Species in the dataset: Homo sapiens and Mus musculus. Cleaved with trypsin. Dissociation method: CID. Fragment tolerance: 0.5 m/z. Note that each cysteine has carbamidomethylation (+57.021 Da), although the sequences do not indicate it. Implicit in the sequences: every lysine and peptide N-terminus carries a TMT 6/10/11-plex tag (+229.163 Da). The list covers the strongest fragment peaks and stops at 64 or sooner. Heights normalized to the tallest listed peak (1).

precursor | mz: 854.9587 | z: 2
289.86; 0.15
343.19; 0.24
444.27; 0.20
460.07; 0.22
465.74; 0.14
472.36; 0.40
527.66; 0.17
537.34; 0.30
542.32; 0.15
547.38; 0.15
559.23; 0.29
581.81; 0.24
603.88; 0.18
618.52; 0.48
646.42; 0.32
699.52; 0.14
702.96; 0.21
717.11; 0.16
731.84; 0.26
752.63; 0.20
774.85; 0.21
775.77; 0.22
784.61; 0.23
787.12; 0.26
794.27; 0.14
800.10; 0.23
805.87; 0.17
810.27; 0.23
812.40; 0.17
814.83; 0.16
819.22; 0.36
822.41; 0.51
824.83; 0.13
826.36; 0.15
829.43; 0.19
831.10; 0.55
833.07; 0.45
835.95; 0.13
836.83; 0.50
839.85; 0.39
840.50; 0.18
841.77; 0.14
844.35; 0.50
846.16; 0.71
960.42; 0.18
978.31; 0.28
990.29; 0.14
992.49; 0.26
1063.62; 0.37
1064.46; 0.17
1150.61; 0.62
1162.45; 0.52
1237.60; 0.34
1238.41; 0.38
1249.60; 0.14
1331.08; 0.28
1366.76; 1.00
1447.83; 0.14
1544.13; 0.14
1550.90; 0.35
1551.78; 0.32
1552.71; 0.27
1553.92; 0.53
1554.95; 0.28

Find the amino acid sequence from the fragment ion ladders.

From precursor m/z 854.9587 and charge 2+, the neutral mass comes to 1707.903 Da.

In the y series, reading runs from the C-terminus and begins at water plus a proton (19.018):
y? 547.38: +528.36 = an open gap
y? 618.52: +71.14 = A
y? 992.49: +373.97 = an open gap
y? 1063.62: +71.13 = A
y? 1150.61: +86.99 = S
y? 1237.60: +86.99 = S
y? 1366.76: +129.16 = E
Interval from the last y ion to the full peptide (MH+): 342.15 = L/I with the terminal +229.16

b ladder, starting at 1.007 for a proton, read from the N-terminus:
b2 472.36: +471.35 = a gap that fits E + L/I, or N + Q, after taking off the terminal +229.16 (order open)
b3 559.23: +86.87 = S
b4 646.42: +87.19 = S
b? 1162.45: +516.03 = an open gap
b? 1249.60: +87.15 = S
b? 1447.83: +198.23 = a gap that fits P + T, or V + V (order open)
MH+ less water exceeds the last b ion by 243.07, corresponding to a gap that fits D + Q, or E + N, or G + W, or R + S (order open)

What the steps support is LESSA{373.97}AS{198.23}{243.07}; they leave the rest open. Any L could be I.

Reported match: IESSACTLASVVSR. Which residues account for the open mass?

The gap of 373.97 is C[+57.0215]TL, calculated 374.162.
The gap of 198.23 is VV, calculated 198.137.
The gap of 243.07 is SR, calculated 243.133.
Calculated mass 1707.903 Da; observed 1707.903 Da.

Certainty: very strong, 99%
Assignments: {"343.19": "b1 or y3-H2O", "444.27": "a2", "472.36": "b2", "547.38": "y5", "559.23": "b3", "618.52": "y6", "646.42": "b4", "699.52": "b5-H2O", "846.16": "prec-H2O++", "960.42": "b7-H2O", "992.49": "y9", "1063.62": "y10", "1064.46": "y10 13C", "1150.61": "y11", "1162.45": "b9", "1237.60": "y12", "1249.60": "b10", "1366.76": "y13", "1447.83": "b12"}